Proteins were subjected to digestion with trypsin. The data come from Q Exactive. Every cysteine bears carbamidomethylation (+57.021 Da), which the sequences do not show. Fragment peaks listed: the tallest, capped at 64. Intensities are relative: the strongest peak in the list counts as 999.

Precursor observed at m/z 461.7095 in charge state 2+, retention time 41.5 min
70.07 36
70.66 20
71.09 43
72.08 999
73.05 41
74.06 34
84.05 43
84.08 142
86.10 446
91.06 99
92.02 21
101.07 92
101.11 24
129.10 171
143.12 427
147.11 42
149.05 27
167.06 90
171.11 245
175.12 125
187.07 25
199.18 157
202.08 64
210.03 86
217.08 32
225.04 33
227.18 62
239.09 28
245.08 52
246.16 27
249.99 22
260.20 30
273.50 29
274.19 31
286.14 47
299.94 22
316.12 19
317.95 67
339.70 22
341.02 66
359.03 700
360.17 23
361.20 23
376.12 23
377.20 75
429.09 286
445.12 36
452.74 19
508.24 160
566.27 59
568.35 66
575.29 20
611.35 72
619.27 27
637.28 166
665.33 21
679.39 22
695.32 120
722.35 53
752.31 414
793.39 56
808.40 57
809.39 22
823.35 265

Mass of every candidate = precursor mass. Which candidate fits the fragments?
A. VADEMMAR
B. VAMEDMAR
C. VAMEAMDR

The answer is A.

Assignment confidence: secure
Annotation: immonium V = 72.08 | immonium E-H2O = 84.05 | a_2 = 143.12 | b_2 = 171.11 | y_1 = 175.12 | int(AD) = 187.07 | int(DE-CO) = 217.08 | int(DE) = 245.08 | y_2 = 246.16 | b_3 = 286.14 | int(ADE) = 316.12 | y_3-NH3 = 360.17 | int(DEM) = 376.12 | y_3 = 377.20 | y_4 = 508.24 | y_5-H2O = 619.27 | y_5 = 637.28 | y_6 = 752.31 | y_7 = 823.35